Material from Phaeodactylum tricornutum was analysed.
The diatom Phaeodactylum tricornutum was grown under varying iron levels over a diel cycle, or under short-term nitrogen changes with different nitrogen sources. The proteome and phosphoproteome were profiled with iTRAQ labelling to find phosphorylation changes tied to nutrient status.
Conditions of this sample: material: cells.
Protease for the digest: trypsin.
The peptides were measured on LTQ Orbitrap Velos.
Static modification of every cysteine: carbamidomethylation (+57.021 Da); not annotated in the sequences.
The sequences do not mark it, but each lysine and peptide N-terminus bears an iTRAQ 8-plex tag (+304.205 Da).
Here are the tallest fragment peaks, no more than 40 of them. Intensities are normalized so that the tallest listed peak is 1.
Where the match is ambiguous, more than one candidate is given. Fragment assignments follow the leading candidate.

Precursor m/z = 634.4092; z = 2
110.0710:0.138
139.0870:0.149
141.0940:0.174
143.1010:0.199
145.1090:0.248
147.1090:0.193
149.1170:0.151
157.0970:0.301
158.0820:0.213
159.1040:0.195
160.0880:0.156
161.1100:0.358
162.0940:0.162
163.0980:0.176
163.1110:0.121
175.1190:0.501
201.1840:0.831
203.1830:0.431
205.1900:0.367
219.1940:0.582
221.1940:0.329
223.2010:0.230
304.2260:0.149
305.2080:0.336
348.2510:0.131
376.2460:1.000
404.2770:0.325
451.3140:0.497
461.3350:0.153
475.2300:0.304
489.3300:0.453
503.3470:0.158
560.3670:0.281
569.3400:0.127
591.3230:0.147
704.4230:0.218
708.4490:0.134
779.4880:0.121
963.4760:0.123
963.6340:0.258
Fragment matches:
m/z 451.3140: y1 +K
m/z 708.4490: y4 +SGI
m/z 779.4880: y5 +A
m/z 376.2460: b1 +A
m/z 489.3300: b2 +L
m/z 560.3670: b3 +A
m/z 704.4230: b5 +SG
m/z 348.2510: a1
m/z 461.3350: a2
m/z 305.2080: cleaved tag
Top hit: ALASGIK (very strong)
Modified residues: only the fixed ones
Mass error: -6.5 ppm
Intensity explained: 30%
Bond coverage: 5 of 6
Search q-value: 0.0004
Observed mass: 1266.804 Da